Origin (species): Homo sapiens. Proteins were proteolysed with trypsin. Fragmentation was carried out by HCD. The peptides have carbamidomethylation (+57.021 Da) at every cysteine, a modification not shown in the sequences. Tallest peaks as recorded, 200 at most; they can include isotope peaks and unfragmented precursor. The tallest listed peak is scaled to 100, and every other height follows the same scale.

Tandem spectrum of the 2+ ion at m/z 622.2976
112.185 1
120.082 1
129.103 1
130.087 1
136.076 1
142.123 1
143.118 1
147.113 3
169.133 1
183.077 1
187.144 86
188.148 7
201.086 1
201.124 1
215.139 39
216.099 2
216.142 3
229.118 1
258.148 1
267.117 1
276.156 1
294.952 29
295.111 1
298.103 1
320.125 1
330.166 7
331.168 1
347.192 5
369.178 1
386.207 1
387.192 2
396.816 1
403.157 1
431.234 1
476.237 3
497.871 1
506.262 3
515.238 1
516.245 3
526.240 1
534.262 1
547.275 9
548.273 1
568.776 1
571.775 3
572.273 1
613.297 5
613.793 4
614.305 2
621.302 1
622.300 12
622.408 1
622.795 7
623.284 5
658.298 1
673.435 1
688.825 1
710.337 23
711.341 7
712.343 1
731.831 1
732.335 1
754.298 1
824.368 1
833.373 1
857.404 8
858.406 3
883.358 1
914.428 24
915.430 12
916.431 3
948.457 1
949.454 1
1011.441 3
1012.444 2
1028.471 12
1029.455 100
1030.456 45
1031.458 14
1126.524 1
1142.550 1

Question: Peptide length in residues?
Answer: The peptide has 11 residues.

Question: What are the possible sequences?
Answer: TLN[+0.9840]GFYAEAEK - 99%

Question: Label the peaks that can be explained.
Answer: 147.113 -> y1 | 276.156 -> y2 | 347.192 -> y3 | 476.237 -> y4 | 547.275 -> y5 | 710.337 -> y6 | 857.404 -> y7 | 914.428 -> y8 | 1029.455 -> y9 | 1142.550 -> y10 | 571.775 -> y10^2 | 215.139 -> b2 | 330.166 -> b3 | 387.192 -> b4 | 534.262 -> b5 | 129.103 -> y1-18 | 130.087 -> y1-17 | 258.148 -> y2-18 | 1011.441 -> y9-18 | 369.178 -> b4-18 | 516.245 -> b5-18 | 187.144 -> a2 | 506.262 -> a5 | 613.297 -> precursor-18^2 | 622.300 -> precursor^2 | 183.077 -> int AE-18 | 201.086 -> int AE | 201.124 -> int LN[+0.9840]-28 | 229.118 -> int LN[+0.9840] | 320.125 -> int N[+0.9840]GF | 120.082 -> imm. F | 136.076 -> imm. Y | 188.148 -> a2 iso1 | 216.142 -> b2 iso1 | 331.168 -> b3 iso1 | 548.273 -> y5 iso1 | 572.273 -> y10^2 iso1 | 613.793 -> precursor-18^2 iso1 | 711.341 -> y6 iso1 | 712.343 -> y6 iso2 | 858.406 -> y7 iso1 | 915.430 -> y8 iso1 | 916.431 -> y8 iso2 | 1012.444 -> y9-18 iso1 | 1030.456 -> y9 iso1 | 1031.458 -> y9 iso2

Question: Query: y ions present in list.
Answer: y1, y2, y3, y4, y5, y6, y7, y8, y9 and y10.

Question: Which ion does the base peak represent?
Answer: At m/z 1029.455 the ion is y9, which denotes the last 9 residues (NGFYAEAEK), charge 1+.